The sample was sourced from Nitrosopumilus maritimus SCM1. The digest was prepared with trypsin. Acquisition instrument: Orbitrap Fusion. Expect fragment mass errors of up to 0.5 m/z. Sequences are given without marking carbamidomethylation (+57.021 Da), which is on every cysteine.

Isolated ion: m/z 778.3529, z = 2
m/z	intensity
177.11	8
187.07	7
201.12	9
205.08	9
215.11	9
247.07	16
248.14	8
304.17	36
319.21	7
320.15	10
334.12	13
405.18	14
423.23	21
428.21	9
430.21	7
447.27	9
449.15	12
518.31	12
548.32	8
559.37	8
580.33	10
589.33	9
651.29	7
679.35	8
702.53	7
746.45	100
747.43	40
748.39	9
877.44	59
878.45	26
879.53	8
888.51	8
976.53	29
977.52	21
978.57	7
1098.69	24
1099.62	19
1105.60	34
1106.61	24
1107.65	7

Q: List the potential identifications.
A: MDGFEVMPMAQATK, 0.99

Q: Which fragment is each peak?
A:
y(3) +ATK: 319.21
y(4) +Q: 447.27
y(5) +A: 518.31
y(7) +PM: 746.45
y(8) +M: 877.44
y(9) +V: 976.53
y(10) +E: 1105.60
b(2) +MD: 247.07
b(3) +G: 304.17
b(5) +FE: 580.33
b(6) +V: 679.35
a(4): 423.23
a(6): 651.29
y(7) 13C: 747.43
y(8) 13C: 878.45
y(9) 13C: 977.52
y(10) 13C: 1106.61

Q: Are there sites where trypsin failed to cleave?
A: No.

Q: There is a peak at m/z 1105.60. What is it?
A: m/z: 1105.60 | Ion: y(10) | Description: the last 10 residues (EVMPMAQATK), charge 1+

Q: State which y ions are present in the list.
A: y3, y4, y5, y7, y8, y9 and y10.

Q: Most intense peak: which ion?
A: The ion y(7) gives the peak at m/z 746.45; it corresponds to the last 7 residues (PMAQATK), charge 1+.